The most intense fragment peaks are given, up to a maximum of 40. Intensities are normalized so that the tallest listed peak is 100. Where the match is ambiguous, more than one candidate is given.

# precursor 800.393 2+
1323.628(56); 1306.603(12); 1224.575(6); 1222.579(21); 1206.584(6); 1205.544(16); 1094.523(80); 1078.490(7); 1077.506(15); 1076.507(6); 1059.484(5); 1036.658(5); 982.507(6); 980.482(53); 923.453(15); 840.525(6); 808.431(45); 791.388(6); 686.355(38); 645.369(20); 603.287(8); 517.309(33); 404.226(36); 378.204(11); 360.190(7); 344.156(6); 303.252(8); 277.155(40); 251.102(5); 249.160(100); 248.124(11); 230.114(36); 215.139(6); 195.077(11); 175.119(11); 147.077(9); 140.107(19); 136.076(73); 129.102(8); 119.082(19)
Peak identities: 147.077 (y1), 248.124 (y2), 404.226 (y3), 517.309 (y4), 645.369 (y5), 808.431 (y6), 923.453 (y7), 980.482 (y8), 1094.523 (y9), 1222.579 (y10), 1323.628 (y11), 277.155 (b2), 378.204 (b3), 230.114 (y2-H2O), 1076.507 (y9-H2O), 1077.506 (y9-NH3), 1205.544 (y10-NH3), 1306.603 (y11-NH3), 360.190 (b3-H2O), 249.160 (a2), 791.388 (prec-H2O^2+), 215.139 (int(IT)), 344.156 (int(TQN)), 136.076 (Y immonium)
Best candidate: YITQNGDYQLRTQ (99%)
Mods: none; Source protein: AP-1 complex subunit mu-1 (AP1M1, Q9BXS5); Location: 411-423; Taxon: Homo sapiens; Observed mass: 1598.771 Da; Order taken from the database: Y1-I2

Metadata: Species: Homo sapiens. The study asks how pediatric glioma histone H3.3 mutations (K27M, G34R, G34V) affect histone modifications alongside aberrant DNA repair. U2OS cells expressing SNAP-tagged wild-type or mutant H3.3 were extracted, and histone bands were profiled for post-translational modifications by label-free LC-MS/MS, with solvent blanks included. Conditions of this sample: strain: U2OS; material: cells (histone gel bands from total extract). The protein sample was treated with trypsin for digestion. Spectra were acquired by HCD fragmentation; the instrument was Q Exactive HF.